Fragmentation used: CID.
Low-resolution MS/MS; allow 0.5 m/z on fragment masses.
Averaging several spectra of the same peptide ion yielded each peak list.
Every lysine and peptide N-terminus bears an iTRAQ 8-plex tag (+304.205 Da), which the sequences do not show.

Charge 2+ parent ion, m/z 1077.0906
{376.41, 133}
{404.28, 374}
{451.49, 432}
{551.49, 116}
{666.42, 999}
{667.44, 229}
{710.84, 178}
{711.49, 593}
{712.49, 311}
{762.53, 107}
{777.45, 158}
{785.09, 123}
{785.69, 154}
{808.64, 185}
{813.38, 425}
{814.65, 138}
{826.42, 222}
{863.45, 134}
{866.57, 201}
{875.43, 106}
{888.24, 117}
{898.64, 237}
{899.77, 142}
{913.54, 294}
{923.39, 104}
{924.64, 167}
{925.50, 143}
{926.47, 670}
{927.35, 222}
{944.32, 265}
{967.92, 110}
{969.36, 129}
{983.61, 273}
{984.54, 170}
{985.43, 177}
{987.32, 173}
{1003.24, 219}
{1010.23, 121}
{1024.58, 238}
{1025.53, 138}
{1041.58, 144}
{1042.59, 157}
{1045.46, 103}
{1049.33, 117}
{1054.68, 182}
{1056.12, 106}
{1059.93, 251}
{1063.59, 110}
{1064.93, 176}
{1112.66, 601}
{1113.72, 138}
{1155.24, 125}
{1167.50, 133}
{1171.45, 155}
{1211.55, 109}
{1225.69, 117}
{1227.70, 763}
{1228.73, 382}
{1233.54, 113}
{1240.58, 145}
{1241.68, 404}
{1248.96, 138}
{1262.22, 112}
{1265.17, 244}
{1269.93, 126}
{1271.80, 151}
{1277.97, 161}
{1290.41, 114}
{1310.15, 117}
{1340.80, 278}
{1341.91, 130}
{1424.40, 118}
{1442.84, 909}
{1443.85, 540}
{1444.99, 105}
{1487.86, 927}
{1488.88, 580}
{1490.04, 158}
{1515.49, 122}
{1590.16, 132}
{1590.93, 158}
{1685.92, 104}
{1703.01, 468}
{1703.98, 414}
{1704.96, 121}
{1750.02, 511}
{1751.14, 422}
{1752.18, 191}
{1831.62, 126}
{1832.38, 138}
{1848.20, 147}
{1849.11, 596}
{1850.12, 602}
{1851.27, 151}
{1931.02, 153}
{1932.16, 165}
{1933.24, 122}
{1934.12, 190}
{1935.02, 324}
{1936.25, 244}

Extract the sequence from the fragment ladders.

Charge 2+ and m/z 1077.0906 put the neutral mass of the precursor at 2152.167 Da.

y ions read from the C-terminal end; the starting point is water plus a proton (19.018):
y1 451.49: +432.47 = K(+304.21)
y3 711.49: +260.00 = a gap that could be E + M, or F + L/I, or L/I + M(+15.99), or P + Y
y4 826.42: +114.93 = D
y5 913.54: +87.12 = S
y6 1041.58: +128.04 = Q
y(n) 1227.70: +186.12 = a gap that could be W, or A + D, or E + G, or S + V
y(n) 1340.80: +113.10 = L/I
y(n) 1487.86: +147.06 = F
y(n) 1750.02: +262.16 = a gap that could be D + F, or D + M(+15.99), or M + M, or V + Y
Last y -> MH+ (whole peptide): 403.15 = V with the terminal +304.21

b series from the N-terminal end, starting value H+ (1.007):
b1 404.28: +403.27 = V with the terminal +304.21
b2 551.49: +147.21 = F
b3 666.42: +114.93 = D
b4 813.38: +146.96 = F
b5 926.47: +113.09 = L/I
b6 983.61: +57.14 = G
b7 1112.66: +129.05 = E
b8 1240.58: +127.92 = Q
b10 1442.84: +202.26 = a gap that could be A + M, or C + V, or D + S, or T + T
b12 1703.01: +260.17 = a gap that could be E + M, or F + L/I, or L/I + M(+15.99), or P + Y
Interval from the last b ion to the full peptide (MH+ less H2O): 432.15 = K(+304.21)

Putting the steps together: VFDFLGEQSD<260.17>K. This is not a full sequence. L stands for leucine or isoleucine, which have the same mass.

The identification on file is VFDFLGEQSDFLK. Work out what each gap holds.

260.17: FL, 260.152 by calculation
Peptide mass: 2152.167 Da (calculated).

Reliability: 99%
Assigned peaks: b3+ (666.42) | y10+ (1487.86) | b10+ (1442.84) | y8+ (1227.70) | b5+ (926.47) | b7+ (1112.66) | y3+ (711.49) | y10+ 13C (1488.88) | b10+ 13C (1443.85) | y12+ (1750.02) | b12+ (1703.01) | y1+ (451.49) | b4+ (813.38) | y12+ 13C (1751.14) | b12+ 13C (1703.98) | y8+ 13C (1228.73) | b1+ (404.28) | y3+ 13C (712.49) | y5+ (913.54) | y9+ (1340.80) | b6+ (983.61) | y6-NH3+ (1024.58) | a5+ (898.64) | b3+ 13C (667.44) | b5+ 13C (927.35) | y4+ (826.42) | b6+ 13C (984.54) | b8+ (1240.58) | y6+ (1041.58) | y6-NH3+ 13C (1025.53) | b7+ 13C (1113.72) | a1+ (376.41) | y9+ 13C (1341.91) | b2+ (551.49) | b12-NH3+ (1685.92)